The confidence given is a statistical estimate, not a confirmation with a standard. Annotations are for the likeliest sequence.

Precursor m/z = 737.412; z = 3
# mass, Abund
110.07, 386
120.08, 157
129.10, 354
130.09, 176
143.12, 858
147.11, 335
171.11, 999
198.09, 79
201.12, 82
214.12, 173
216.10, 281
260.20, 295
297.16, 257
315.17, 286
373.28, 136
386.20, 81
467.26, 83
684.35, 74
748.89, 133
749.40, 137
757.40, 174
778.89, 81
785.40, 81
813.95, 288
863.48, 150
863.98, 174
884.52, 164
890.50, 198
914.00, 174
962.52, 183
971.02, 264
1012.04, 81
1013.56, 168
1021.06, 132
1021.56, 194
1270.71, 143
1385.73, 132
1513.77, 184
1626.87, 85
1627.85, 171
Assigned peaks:
ion	m/z
y(1) +K	147.11
y(2) +I	260.20
y(3) +I	373.28
y(11)	1385.73
y(12) +Q	1513.77
y(12)++	757.40
y(13) +I	1626.87
y(13)++	813.95
y(14)++ +V	863.48
y(15)++ +T	914.00
y(16)++ +N	971.02
b(2) +VA	171.11
y(1)-H2O	129.10
y(1)-NH3	130.09
y(12)-NH3++	748.89
y(16)-NH3++	962.52
y(17)-NH3++	1012.04
b(5)-H2O	467.26
a(2)	143.12
NT-H2O internal	198.09
TV internal	201.12
VN internal	214.12
NT internal	216.10
VNT-H2O internal	297.16
VNT internal	315.17
AVNT internal	386.20
imm(H)	110.07
imm(F)	120.08
y(12)-NH3++ M+1	749.40
y(14)++ M+1	863.98
Possible sequences: {"VAVNTVIQNEKEFLDHIIK": 0.99}
Modifications: none
Elemental formula: C100H164N26O30
Calculated mass: 2209.2107 Da
Matched intensity: 84%
Bond coverage: 10 of 18
Precursor neutral mass: 2209.214 Da
Stretches of unproven order: V1-A2, N9-H16

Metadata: The peptides come from proteins digested with trypsin. The mass spectrometer was Q Exactive.